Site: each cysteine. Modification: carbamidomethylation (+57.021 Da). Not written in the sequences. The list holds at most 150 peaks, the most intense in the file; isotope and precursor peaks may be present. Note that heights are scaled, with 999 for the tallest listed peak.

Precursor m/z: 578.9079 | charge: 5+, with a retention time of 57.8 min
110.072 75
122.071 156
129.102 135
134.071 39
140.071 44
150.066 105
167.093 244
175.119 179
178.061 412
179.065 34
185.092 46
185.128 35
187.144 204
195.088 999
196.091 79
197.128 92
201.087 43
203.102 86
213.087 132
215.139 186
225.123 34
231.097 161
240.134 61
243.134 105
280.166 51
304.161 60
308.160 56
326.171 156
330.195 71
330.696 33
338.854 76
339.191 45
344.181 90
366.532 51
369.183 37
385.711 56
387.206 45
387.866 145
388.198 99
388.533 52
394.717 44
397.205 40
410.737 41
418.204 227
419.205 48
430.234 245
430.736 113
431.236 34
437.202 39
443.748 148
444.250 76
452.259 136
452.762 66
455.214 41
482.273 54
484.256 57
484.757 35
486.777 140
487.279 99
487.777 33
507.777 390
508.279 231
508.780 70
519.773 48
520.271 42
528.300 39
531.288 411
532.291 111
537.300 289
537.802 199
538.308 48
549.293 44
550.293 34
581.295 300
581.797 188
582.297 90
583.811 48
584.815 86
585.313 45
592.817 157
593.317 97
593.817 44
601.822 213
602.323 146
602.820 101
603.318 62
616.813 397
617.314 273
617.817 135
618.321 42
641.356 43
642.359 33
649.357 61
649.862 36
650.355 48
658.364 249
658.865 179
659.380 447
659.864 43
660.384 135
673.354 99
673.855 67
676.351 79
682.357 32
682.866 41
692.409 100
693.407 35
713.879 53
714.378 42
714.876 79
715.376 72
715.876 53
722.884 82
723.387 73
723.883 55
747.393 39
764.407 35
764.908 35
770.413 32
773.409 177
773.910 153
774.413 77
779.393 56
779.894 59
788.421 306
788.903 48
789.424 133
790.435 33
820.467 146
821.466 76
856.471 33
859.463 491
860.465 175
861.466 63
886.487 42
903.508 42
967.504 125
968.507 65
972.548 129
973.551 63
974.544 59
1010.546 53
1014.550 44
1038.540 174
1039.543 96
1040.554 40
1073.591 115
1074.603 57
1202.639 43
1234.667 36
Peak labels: 175.119 (y1); 304.161 (y2); 418.204 (y3); 531.288 (y4); 659.380 (y5); 330.195 (y5^2); 788.421 (y6); 394.717 (y6^2); 859.463 (y7); 430.234 (y7^2); 972.548 (y8); 486.777 (y8^2); 1073.591 (y9); 537.300 (y9^2); 1202.639 (y10); 601.822 (y10^2); 658.364 (y11^2); 722.884 (y12^2); 195.088 (b2); 676.351 (b6); 773.409 (b7); 387.206 (b7^2); 886.487 (b8); 443.748 (b8^2); 1014.550 (b9); 507.777 (b9^2); 338.854 (b9^3); 581.295 (b10^2); 387.866 (b10^3); 616.813 (b11^2); 673.354 (b12^2); 770.413 (y6-H2O); 385.711 (y6-H2O^2); 528.300 (y9-H2O^2); 592.817 (y10-H2O^2); 649.357 (y11-H2O^2); 713.879 (y12-H2O^2); 764.407 (y13-H2O^2); 856.471 (y15-H2O^2); 714.876 (b13-H2O^2); 779.393 (b14-H2O^2); 779.894 (b14-NH3^2); 167.093 (a2); 723.387 (prec^4); 185.092 (PD-CO internal); 185.128 (AL internal); 187.144 (LT-CO internal); 197.128 (LT-H2O internal); 201.087 (AE internal); 203.102 (TE-CO internal); 213.087 (PD internal); 215.139 (LT internal); 225.123 (EL-H2O internal); 231.097 (TE internal); 243.134 (EL internal); 326.171 (LTE-H2O internal); 344.181 (LTE internal); 482.273 (PDRL internal); 692.409 (PDRLPL internal); 110.072 (immonium H); 196.091 (b2 iso1); 330.696 (y5^2 iso1); 339.191 (b9^3 iso1); 388.198 (b10^3 iso1); 388.533 (b10^3 iso2); 419.205 (y3 iso1); 430.736 (y7^2 iso1); 431.236 (y7^2 iso2); 444.250 (b8^2 iso1); 487.279 (y8^2 iso1); 487.777 (y8^2 iso2); 508.279 (b9^2 iso1); 508.780 (b9^2 iso2); 532.291 (y4 iso1); 537.802 (y9^2 iso1); 538.308 (y9^2 iso2); 581.797 (b10^2 iso1); 582.297 (b10^2 iso2); 593.317 (y10-H2O^2 iso1); 593.817 (y10-H2O^2 iso2); 602.323 (y10^2 iso1); 602.820 (y10^2 iso2); 603.318 (y10^2 iso3); 617.314 (b11^2 iso1); 617.817 (b11^2 iso2); 618.321 (b11^2 iso3); 649.862 (y11-H2O^2 iso1); 658.865 (y11^2 iso1); 660.384 (y5 iso1); 673.855 (b12^2 iso1); 693.407 (PDRLPL internal iso1); 714.378 (y12-H2O^2 iso1); 715.376 (b13-H2O^2 iso1); 715.876 (b13-H2O^2 iso2); 764.908 (y13-H2O^2 iso1); 774.413 (b7 iso1); 789.424 (y6 iso1); 860.465 (y7 iso1); 861.466 (y7 iso2); 973.551 (y8 iso1); 1074.603 (y9 iso1)
Proposed peptides:
  GHPDRLPLQM[Oxidation]ALTELETLAEKLNER	secure, 99%
Mods: oxidation on M10
Molecular formula: C124H208N36O41S
Calculated mass: 2889.5018 Da
Precursor mass error: +0.4 ppm
Share of listed intensity explained: 79%
Protein: Rho guanine nucleotide exchange factor 10 (ARHGEF10, O15013)
Order taken from the database: G1-H2, P3-L6

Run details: The origin of the sample is Homo sapiens. Digested with trypsin. The data were collected using HCD fragmentation.